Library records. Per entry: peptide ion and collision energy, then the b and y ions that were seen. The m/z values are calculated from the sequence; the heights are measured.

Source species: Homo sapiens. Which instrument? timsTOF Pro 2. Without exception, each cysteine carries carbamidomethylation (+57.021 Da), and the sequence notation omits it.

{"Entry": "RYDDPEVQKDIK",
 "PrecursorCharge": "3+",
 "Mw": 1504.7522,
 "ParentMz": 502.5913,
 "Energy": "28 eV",
 "ions": [[260.197, 179, "y2"], [316.192, 56, "y5++"], [320.172, 44, "b2"], [324.143, 101, "b5++"], [365.727, 80, "y6++"], [375.224, 153, "y3"], [388.664, 9, "b6++"], [430.248, 58, "y7++"], [435.199, 56, "b3"], [438.198, 49, "b7++"], [478.774, 366, "y8++"], [502.228, 56, "b8++"], [503.319, 200, "y4"], [536.288, 59, "y9++"], [550.226, 999, "b4"], [623.789, 726, "b10++"], [631.377, 279, "y5"], [647.278, 220, "b5"], [680.331, 74, "b11++"], [730.446, 290, "y6"], [776.321, 484, "b6"], [859.488, 103, "y7"], [875.389, 16, "b7"], [956.541, 54, "y8"], [1003.448, 45, "b8"], [1246.570, 41, "b10"]]}

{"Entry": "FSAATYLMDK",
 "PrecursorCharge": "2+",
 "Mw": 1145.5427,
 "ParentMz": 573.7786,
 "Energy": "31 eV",
 "ions": [[235.108, 232, "b2"], [262.140, 149, "y2"], [306.145, 69, "b3"], [377.182, 63, "b4"], [393.180, 223, "y3"], [478.230, 189, "b5"], [506.264, 183, "y4"], [669.328, 195, "y5"], [754.377, 117, "b7"], [770.375, 836, "y6"], [841.412, 547, "y7"], [885.417, 109, "b8"], [912.450, 999, "y8"], [999.482, 492, "y9"], [1000.444, 129, "b9"]]}

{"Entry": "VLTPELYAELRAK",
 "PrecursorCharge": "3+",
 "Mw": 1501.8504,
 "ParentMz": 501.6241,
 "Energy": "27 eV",
 "ions": [[344.211, 327, "y6++"], [374.251, 570, "y3"], [487.335, 373, "y4"], [540.303, 224, "b5"], [546.806, 467, "y9++"], [595.332, 999, "y10++"], [616.378, 747, "y5"], [645.856, 560, "y11++"], [653.387, 373, "b6"], [678.880, 681, "b12++"], [687.415, 859, "y6"], [702.398, 411, "y12++"], [850.478, 775, "y7"], [963.562, 290, "y8"], [1092.605, 710, "y9"], [1189.658, 103, "y10"]]}

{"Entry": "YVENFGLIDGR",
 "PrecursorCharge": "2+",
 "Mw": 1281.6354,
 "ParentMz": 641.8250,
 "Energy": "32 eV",
 "ions": [[232.140, 77, "y2"], [263.139, 166, "b2"], [347.167, 302, "y3"], [392.182, 295, "b3"], [460.251, 297, "y4"], [506.225, 92, "b4"], [573.336, 208, "y5"], [630.357, 384, "y6"], [653.293, 136, "b5"], [710.314, 102, "b6"], [777.425, 596, "y7"], [823.398, 145, "b7"], [891.468, 875, "y8"], [936.483, 95, "b8"], [1020.511, 999, "y9"], [1051.510, 61, "b9"], [1119.579, 71, "y10"]]}

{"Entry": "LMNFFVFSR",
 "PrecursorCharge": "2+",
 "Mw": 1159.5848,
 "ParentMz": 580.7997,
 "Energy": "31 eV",
 "ions": [[245.132, 261, "b2"], [262.151, 186, "y2"], [359.175, 244, "b3"], [409.219, 186, "y3"], [506.243, 92, "b4"], [508.288, 544, "y4"], [653.312, 111, "b5"], [655.356, 660, "y5"], [752.380, 54, "b6"], [802.425, 836, "y6"], [899.448, 60, "b7"], [916.468, 999, "y7"], [1047.508, 654, "y8"]]}

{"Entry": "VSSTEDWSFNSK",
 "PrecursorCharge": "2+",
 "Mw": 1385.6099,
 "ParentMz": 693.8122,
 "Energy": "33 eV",
 "ions": [[274.140, 449, "b3"], [348.188, 405, "y3"], [375.187, 376, "b4"], [495.256, 753, "y4"], [504.230, 159, "b5"], [582.288, 789, "y5"], [619.257, 174, "b6"], [768.367, 840, "y6"], [805.336, 72, "b7"], [883.394, 999, "y7"], [892.368, 391, "b8"], [1012.437, 355, "y8"], [1039.437, 290, "b9"], [1113.485, 355, "y9"], [1153.480, 80, "b10"], [1200.517, 311, "y10"], [1240.512, 413, "b11"], [1287.549, 340, "y11"]]}

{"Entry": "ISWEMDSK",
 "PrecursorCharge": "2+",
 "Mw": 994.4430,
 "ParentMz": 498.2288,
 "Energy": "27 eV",
 "ions": [[234.145, 142, "y2"], [349.172, 99, "y3"], [387.203, 98, "b3"], [480.212, 242, "y4"], [516.245, 125, "b4"], [609.255, 361, "y5"], [647.286, 41, "b5"], [762.313, 119, "b6"], [795.334, 892, "y6"], [882.366, 999, "y7"]]}

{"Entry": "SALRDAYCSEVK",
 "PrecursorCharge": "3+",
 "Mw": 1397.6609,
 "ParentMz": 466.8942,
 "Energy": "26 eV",
 "ions": [[246.181, 82, "y2"], [311.647, 206, "y5++"], [375.224, 225, "y3"], [389.198, 133, "b7++"], [428.262, 144, "b4"], [462.256, 101, "y4"], [486.211, 133, "y8++"], [543.289, 433, "b5"], [564.261, 257, "y9++"], [577.251, 82, "b10++"], [614.326, 539, "b6"], [620.803, 999, "y10++"], [622.286, 360, "y5"], [656.322, 199, "y11++"], [777.389, 163, "b7"], [785.350, 160, "y6"], [856.387, 57, "y7"], [937.420, 112, "b8"], [1024.452, 25, "b9"], [1153.494, 82, "b10"]]}

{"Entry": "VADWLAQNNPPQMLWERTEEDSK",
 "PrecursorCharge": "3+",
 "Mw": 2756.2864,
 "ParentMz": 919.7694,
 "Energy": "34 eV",
 "ions": [[472.219, 323, "b4"], [585.303, 757, "b5"], [656.340, 767, "b6"], [784.399, 636, "b7"], [824.885, 313, "y13++"], [873.412, 757, "y14++"], [898.442, 626, "b8"], [987.455, 373, "y16++"], [1012.485, 504, "b9"], [1051.484, 585, "y17++"], [1087.003, 999, "y18++"], [1143.545, 444, "y19++"], [1236.584, 787, "y20++"], [1294.098, 797, "y21++"]]}

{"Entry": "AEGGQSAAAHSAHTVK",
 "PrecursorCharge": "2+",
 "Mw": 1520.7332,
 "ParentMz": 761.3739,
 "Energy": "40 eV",
 "ions": [[246.181, 879, "y2"], [258.108, 555, "b3"], [315.130, 794, "b4"], [347.229, 487, "y3"], [443.188, 555, "b5"], [484.288, 410, "y4"], [530.221, 461, "b6"], [555.325, 666, "y5"], [601.258, 427, "b7"], [642.357, 410, "y6"], [672.295, 470, "b8"], [743.332, 410, "b9"], [779.416, 999, "y7"], [850.453, 427, "y8"], [880.391, 504, "b10"], [921.490, 640, "y9"], [967.423, 487, "b11"], [992.527, 401, "y10"], [1038.460, 384, "b12"], [1079.559, 658, "y11"], [1175.519, 341, "b13"], [1207.618, 85, "y12"], [1264.639, 230, "y13"], [1276.567, 555, "b14"], [1321.661, 94, "y14"], [1375.635, 837, "b15"]]}

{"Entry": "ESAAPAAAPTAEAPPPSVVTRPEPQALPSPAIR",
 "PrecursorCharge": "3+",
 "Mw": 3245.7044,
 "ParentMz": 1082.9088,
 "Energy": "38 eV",
 "ions": [[456.209, 542, "b5"], [527.246, 400, "b6"], [598.283, 485, "b7"], [669.320, 999, "b8"], [766.373, 304, "b9"], [867.421, 400, "b10"], [938.458, 190, "b11"], [1055.094, 799, "y20++"], [1090.613, 504, "y21++"], [1138.537, 266, "b13"], [1155.134, 647, "y22++"], [1289.703, 504, "y25++"], [1325.222, 400, "y26++"], [1444.785, 438, "y29++"]]}

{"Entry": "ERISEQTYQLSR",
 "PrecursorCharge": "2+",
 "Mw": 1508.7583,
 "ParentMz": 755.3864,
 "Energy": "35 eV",
 "ions": [[262.151, 763, "y2"], [286.151, 481, "b2"], [375.235, 999, "y3"], [486.267, 565, "b4"], [743.368, 245, "b6"], [767.405, 226, "y6"], [895.463, 104, "y7"], [1007.479, 104, "b8"], [1111.538, 254, "y9"], [1135.538, 368, "b9"], [1224.622, 434, "y10"], [1248.622, 217, "b10"], [1335.654, 396, "b11"]]}